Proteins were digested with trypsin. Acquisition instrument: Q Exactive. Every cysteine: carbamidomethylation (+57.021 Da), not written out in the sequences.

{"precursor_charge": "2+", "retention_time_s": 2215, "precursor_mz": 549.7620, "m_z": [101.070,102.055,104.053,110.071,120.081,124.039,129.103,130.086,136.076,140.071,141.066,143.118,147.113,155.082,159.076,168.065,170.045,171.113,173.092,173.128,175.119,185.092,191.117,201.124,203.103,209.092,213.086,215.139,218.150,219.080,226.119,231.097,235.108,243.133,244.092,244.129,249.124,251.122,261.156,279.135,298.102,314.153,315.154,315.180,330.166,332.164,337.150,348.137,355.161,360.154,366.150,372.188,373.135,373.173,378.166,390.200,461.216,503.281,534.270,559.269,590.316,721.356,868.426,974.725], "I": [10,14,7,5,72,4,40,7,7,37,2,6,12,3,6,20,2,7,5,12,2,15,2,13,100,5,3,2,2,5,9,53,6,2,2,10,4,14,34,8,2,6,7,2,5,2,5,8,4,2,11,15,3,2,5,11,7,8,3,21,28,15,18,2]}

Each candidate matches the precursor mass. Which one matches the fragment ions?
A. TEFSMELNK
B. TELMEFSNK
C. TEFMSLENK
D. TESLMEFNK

Final answer: C, TEFMSLENK. How many b and y ions does each candidate match? 7 for A, 5 for B, 9 for C and 4 for D.

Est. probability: 99%
Peaks accounted for: imm(E) at 102.055; imm(M) at 104.053; imm(F) at 120.081; y1-H2O at 129.103; y1-NH3 at 130.086; y1 at 147.113; int(SL-CO) at 173.128; int(SL) at 201.124; a2 at 203.103; b2-H2O at 213.086; int(LE-CO) at 215.139; int(MS) at 219.080; b2 at 231.097; int(LE) at 243.133; int(EN) at 244.092; y2-NH3 at 244.129; y2 at 261.156; int(MSL-H2O) at 314.153; int(SLE) at 330.166; int(MSL) at 332.164; int(FMS-H2O) at 348.137; b3-H2O at 360.154; int(FMS) at 366.150; y3-H2O at 372.188; y3-NH3 at 373.173; b3 at 378.166; y3 at 390.200; y4 at 503.281; y5 at 590.316; y6 at 721.356; y7 at 868.426